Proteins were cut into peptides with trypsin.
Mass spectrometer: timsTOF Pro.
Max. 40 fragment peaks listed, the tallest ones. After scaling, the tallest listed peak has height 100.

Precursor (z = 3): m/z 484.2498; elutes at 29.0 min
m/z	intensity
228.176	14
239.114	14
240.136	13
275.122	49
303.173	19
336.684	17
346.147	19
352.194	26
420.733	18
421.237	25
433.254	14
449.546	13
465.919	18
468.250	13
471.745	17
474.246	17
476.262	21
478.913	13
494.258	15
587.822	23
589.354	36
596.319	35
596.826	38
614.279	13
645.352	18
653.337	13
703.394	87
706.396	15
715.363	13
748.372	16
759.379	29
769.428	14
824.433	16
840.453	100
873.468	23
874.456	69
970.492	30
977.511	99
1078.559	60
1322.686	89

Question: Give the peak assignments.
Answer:
y4	476.26
y5	589.35
y6	703.39
y6²⁺	352.19
y7	840.45
y7²⁺	420.73
y8	977.51
y9	1078.56
y10²⁺	596.32
y11	1322.69
b5	474.25
y3-NH3	346.15
y10-NH3²⁺	587.82
y11-NH3²⁺	653.34
internal TH	239.11
y10²⁺+i	596.83

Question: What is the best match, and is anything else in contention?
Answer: {"GAMLTHHNLLGMR": "near certain"}

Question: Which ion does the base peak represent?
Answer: Ion: y7. m/z: 840.453. Corresponds to the last 7 residues (HNLLGMR), charge 1+.

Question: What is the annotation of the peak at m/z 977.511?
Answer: You are looking at y8 at m/z 977.511, which corresponds to the last 8 residues (HHNLLGMR), charge 1+.

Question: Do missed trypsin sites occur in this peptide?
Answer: None were missed.

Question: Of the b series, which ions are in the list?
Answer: b5.